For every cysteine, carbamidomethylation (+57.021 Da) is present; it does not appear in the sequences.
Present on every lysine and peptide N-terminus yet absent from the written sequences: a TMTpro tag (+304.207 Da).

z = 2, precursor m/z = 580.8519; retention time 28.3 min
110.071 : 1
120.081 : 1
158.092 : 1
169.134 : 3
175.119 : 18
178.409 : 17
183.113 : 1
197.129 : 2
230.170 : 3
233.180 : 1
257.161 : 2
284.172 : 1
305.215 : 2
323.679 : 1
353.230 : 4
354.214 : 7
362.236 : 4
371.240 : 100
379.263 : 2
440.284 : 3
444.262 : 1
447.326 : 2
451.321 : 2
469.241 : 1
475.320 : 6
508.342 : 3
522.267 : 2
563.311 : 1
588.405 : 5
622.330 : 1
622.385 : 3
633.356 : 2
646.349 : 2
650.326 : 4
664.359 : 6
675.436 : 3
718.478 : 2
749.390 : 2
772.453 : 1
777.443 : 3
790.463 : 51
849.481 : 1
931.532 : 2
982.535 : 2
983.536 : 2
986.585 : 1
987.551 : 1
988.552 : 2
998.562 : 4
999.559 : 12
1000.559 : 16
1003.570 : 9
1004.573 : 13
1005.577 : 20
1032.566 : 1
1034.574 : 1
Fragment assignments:
m/z 371.240: y3
m/z 790.463: b5
m/z 175.119: y1
m/z 354.214: y3-NH3
m/z 475.320: b2
m/z 588.405: b3
m/z 362.236: b1
m/z 353.230: y3-H2O
m/z 675.436: b4
m/z 169.134: internal PV-CO
m/z 305.215: intact tag
m/z 197.129: internal PV
m/z 447.326: a2
m/z 257.161: y2-NH3
m/z 772.453: b5-H2O
m/z 469.241: y4-NH3
m/z 158.092: y1-NH3
m/z 986.585: b7
First choice: GLLSDPVR (prob. 99%)
Theoretical neutral mass: 1159.6886 Da
Error: +0.6 ppm
Source protein: GPI-anchor transamidase component GPAA1 (GPAA1, O43292)
Observed mass: 1159.689 Da

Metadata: Sample origin: Homo sapiens. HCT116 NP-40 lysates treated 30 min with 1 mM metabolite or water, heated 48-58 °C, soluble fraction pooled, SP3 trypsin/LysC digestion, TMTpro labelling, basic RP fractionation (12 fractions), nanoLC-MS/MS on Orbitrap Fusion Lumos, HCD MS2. Sample details: strain: HCT116; material: cell lysate; extract: soluble fraction after 48-58 °C heat gradient; multiplexed treatments: water control, O-acetyl-ADP-ribose, ADP-ribose, nicotinamide, NAD, AMP (1 mM each). Peptides were generated by digestion with trypsin. The mass spectrometer used was Orbitrap Fusion Lumos, with HCD as the fragmentation method.